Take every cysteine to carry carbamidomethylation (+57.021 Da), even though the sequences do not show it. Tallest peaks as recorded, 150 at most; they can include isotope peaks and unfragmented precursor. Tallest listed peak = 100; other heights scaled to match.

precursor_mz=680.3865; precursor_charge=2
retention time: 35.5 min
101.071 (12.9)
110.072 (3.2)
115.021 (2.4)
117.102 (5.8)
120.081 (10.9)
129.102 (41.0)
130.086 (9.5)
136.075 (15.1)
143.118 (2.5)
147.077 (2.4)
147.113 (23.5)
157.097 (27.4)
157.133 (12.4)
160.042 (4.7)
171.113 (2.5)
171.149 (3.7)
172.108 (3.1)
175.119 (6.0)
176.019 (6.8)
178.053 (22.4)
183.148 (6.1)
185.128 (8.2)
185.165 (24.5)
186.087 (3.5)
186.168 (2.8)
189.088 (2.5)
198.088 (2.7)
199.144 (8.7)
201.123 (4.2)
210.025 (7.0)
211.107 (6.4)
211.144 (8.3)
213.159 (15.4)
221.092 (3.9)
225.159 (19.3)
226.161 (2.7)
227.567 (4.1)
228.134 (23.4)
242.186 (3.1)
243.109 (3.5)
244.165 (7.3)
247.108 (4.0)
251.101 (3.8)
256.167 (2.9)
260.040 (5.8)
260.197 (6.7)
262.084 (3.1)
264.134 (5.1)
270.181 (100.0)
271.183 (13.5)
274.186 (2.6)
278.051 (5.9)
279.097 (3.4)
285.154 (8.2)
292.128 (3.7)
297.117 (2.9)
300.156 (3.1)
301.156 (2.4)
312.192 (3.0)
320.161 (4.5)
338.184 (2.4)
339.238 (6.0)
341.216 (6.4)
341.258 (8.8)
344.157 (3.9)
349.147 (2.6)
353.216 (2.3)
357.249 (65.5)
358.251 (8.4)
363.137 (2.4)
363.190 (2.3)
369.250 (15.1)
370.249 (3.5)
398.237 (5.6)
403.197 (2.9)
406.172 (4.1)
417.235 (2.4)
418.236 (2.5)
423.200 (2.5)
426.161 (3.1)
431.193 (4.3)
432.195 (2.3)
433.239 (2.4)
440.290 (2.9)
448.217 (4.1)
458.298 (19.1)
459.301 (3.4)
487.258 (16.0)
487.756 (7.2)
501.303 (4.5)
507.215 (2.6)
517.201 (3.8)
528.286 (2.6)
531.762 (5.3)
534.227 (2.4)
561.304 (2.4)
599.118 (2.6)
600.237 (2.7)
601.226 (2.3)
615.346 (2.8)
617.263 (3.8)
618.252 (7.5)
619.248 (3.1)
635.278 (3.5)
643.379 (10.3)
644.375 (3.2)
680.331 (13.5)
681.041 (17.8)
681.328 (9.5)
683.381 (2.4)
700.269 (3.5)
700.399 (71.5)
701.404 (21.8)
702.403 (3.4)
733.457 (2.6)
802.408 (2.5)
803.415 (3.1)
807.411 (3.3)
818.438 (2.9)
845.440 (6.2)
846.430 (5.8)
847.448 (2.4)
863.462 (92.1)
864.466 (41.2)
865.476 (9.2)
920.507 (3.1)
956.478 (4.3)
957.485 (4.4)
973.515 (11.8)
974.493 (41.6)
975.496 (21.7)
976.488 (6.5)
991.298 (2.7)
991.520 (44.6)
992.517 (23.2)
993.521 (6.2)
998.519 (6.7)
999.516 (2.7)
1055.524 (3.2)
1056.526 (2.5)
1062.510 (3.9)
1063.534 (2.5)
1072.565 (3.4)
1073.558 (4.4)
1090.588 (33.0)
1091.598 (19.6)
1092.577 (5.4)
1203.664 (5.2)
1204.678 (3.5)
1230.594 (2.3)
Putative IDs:
- GVIVQYGGQTPLK (confidence 0.99)
PTMs: none | Calculated mass: 1358.7558 Da | Precursor error: +1.9 ppm | Measured neutral mass: 1358.758 Da | Residues the ladder does not order: G1-V2, G8-Q9
Annotation:
  270.181 b3
  863.462 y8
  700.399 y7
  357.249 y3
  991.520 y9
  974.493 y9-NH3
  864.466 y8+i
  129.102 a2
  1090.588 y10
  157.097 b2
  185.165 int. VI-CO
  147.113 y1
  228.134 int. VQ
  992.517 y9+i
  701.404 y7+i
  975.496 y9-NH3+i
  1091.598 y10+i
  458.298 y4
  487.258 y9-H2O^2
  213.159 int. VI
  136.075 imm Y
  369.250 b4
  271.183 b3+i
  101.071 imm Q
  973.515 y9-H2O
  643.379 y6
  130.086 y1-NH3
  865.476 y8+2i
  358.251 y3+i
  211.144 int. PL
  487.756 y9-H2O^2+i
  260.197 y2
  341.216 int. IVQ
  993.521 y9+2i
  183.148 int. PL-CO
  339.238 y3-H2O
  846.430 y8-NH3
  1203.664 y11
  264.134 int. QY-CO
  1073.558 y10-NH3
  448.217 int. VQYG
  406.172 int. QYGG
  344.157 int. GGQT
  221.092 int. YG
  292.128 int. QY
  1204.678 y11+i
  243.109 int. GGQ
  186.087 int. GQ
  459.301 y4+i
  702.403 y7+2i
  242.186 a3
  312.192 int. TPL
  440.290 y4-H2O
  186.168 int. VI-CO+i

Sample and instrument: Proteins were subjected to digestion with trypsin. What were the spectra measured on? Q Exactive.